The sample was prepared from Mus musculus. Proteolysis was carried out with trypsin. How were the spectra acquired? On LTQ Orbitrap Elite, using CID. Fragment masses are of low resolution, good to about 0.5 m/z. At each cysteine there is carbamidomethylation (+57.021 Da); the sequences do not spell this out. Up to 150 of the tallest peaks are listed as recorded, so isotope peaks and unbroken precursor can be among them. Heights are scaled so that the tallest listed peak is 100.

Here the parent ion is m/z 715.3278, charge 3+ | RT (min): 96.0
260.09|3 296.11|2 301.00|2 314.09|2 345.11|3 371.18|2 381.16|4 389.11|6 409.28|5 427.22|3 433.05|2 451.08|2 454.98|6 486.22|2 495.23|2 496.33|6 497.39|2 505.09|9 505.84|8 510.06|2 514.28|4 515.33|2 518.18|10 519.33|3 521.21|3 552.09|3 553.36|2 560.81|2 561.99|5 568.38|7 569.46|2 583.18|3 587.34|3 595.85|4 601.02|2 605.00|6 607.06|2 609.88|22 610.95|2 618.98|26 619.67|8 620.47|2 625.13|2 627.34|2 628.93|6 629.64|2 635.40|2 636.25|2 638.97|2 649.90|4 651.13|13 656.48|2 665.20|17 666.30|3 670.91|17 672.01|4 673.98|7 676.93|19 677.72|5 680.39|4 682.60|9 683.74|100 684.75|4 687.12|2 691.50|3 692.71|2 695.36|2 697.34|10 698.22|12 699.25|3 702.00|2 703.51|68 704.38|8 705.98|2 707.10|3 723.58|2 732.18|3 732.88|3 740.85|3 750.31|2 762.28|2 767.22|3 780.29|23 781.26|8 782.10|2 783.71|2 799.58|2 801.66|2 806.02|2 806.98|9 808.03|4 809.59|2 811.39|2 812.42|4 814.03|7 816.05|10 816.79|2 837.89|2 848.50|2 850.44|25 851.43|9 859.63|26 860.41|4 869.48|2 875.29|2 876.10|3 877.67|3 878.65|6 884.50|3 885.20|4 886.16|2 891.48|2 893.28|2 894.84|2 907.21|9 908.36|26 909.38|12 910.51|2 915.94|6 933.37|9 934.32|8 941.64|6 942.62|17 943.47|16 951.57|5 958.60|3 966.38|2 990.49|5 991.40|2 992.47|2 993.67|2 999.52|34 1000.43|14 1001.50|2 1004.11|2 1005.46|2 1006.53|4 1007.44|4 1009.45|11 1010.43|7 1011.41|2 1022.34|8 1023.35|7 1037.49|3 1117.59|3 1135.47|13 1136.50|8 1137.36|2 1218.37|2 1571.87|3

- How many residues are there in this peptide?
  It contains 18 residues.

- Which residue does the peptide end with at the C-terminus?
  Lysine [K].

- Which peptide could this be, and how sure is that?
  1. ELALSS[+79.9663]PEDLTQDFEELK - 99%

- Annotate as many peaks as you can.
  260.09  y(2)
371.18  y(3)-H2O
389.11  y(3)
427.22  b(4)
505.09  y(8)^2
514.28  b(5)
515.33  b(5) M+1
518.18  y(4)
583.18  b(6)-H3PO4
609.88  b(11)-H2O^2
618.98  b(11)^2
619.67  y(10)^2
665.20  y(5)
666.30  y(5) M+1
683.74  y(11)^2
780.29  y(6)
781.26  y(6) M+1
806.98  y(13)-H2O^2
816.05  y(13)^2
850.44  y(14)-H2O^2
859.63  y(14)^2
907.21  b(8)
908.36  y(7)
909.38  y(7) M+1
915.94  y(15)^2
942.62  b(16)^2 or y(16)-H2O^2
999.52  b(17)^2
1009.45  y(8)
1010.43  y(8) M+1
1022.34  b(9)
1037.49  b(10)-H3PO4
1135.47  b(10)
1136.50  b(10) M+1

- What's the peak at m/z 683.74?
  The ion y(11)^2 gives the peak at m/z 683.74; it corresponds to the last 11 residues (EDLTQDFEELK), charge 2+.

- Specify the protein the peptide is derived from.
  Microtubule-associated protein 1A (Map1a, Q9QYR6), residues 522 to 539.